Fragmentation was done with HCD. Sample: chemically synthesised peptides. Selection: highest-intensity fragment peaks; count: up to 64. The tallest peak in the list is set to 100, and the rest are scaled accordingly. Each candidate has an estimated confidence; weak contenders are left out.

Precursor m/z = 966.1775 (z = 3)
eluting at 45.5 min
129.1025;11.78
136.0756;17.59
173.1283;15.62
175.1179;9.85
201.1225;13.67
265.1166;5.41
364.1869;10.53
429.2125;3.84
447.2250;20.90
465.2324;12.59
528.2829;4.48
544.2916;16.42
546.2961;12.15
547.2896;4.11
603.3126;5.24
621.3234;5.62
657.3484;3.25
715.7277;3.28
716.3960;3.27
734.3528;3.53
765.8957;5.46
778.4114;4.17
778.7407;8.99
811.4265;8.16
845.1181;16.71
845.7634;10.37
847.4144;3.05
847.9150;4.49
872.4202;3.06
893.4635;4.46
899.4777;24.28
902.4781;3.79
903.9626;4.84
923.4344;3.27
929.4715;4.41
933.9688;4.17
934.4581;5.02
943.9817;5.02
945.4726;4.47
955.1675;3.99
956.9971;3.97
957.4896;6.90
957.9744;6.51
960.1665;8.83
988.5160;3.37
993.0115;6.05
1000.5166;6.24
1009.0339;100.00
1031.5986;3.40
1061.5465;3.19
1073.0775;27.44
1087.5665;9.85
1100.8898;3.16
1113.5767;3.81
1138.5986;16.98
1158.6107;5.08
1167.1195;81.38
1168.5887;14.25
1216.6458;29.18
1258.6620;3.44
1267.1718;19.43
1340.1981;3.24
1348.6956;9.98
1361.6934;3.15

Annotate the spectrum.
y1	175.1179
y7	902.4781
y9	1087.5665
y9 2+	544.2916
y13 2+	765.8957
y14 2+	847.4144
y15 2+	903.9626
y17 2+	1009.0339
y18 2+	1073.0775
y19 2+	1138.5986
y20 2+	1167.1195
y21 2+	1216.6458
y22 2+	1267.1718
y22 3+	845.1181
y23 2+	1348.6956
b2	201.1225
b3	364.1869
b4	465.2324
b6	621.3234
b24 2+	1361.6934
y17-NH3 2+	1000.5166
y20-NH3 2+	1158.6107
y22-NH3 2+	1258.6620
y23-NH3 2+	1340.1981
b4-H2O	447.2250
b5-H2O	546.2961
b6-H2O	603.3126
b7-H2O	734.3528
a2	173.1283
p-H2O 3+	960.1665
int YT	265.1166
Y immonium	136.0756
y14 2+ isotope	847.9150

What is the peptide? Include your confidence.
SLYTVGMKPLLYSQLDANTRNIGWR
Confidence: 99%